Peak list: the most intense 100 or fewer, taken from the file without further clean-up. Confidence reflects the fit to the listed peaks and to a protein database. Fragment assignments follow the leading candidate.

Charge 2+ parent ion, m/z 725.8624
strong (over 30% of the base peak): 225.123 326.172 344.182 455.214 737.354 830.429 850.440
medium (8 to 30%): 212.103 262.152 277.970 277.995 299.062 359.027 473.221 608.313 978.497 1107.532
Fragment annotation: 225.123 b2-H2O, 262.152 y2, 326.172 b3-H2O, 344.182 b3, 455.214 b4-H2O, 473.221 b4, 608.313 y5, 737.354 y6, 850.440 y7, 978.497 y8, 1107.532 y9
Best hit: [Acetyl]-SLTEQIEQFASR
Assignment confidence: 0.99
Other candidates: none in contention
Elemental formula: C62H99N17O23
Calculated monoisotopic mass: 1449.7100 Da
Bond coverage: 6 of 11
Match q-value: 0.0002
Source protein: SAGA complex/NuA4 acetyltransferase complex subunit TRA1 (TRA1, P38811)
Protein positions: 2-13
Species: Saccharomyces cerevisiae

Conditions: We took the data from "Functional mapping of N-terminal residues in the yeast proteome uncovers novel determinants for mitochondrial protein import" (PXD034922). Organism(s): Saccharomyces cerevisiae. The sample: strain: BY4741; material: cells; genotype: MAK3-protein A tagged; treatment: bait Mak3p (NatC); extract: IgG affinity purification of translating ribosomes (sel-TRAP). Digested with trypsin. Mass spectrometer Q Exactive, fragmentation HCD.